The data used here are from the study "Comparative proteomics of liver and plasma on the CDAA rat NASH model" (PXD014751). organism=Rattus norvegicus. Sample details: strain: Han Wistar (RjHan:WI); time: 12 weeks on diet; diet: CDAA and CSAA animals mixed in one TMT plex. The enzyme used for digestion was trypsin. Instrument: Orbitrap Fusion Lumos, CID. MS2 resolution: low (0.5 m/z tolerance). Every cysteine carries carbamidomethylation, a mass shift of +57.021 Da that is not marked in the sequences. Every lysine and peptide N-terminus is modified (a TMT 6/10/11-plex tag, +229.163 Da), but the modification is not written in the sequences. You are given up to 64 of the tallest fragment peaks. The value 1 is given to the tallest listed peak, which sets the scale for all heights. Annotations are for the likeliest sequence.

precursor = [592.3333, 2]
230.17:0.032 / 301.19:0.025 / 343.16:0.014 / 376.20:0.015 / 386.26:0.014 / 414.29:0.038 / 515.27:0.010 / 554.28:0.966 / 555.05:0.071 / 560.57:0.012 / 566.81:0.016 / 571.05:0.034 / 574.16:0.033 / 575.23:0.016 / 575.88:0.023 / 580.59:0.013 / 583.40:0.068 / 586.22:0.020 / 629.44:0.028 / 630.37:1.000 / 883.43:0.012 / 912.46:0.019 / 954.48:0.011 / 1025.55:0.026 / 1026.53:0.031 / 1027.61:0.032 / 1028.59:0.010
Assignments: 343.16 [y3], 554.28 [y5], 301.19 [b1], 515.27 [b3], 630.37 [b4], 912.46 [b7], 583.40 [precursor-H2O^2]
Top candidate: ATLDPNAPR
How sure: very strong, 98%
Mass error: -3.3 ppm; Backbone bonds with an ion: 5 of 8; Measured neutral mass: 1182.652 Da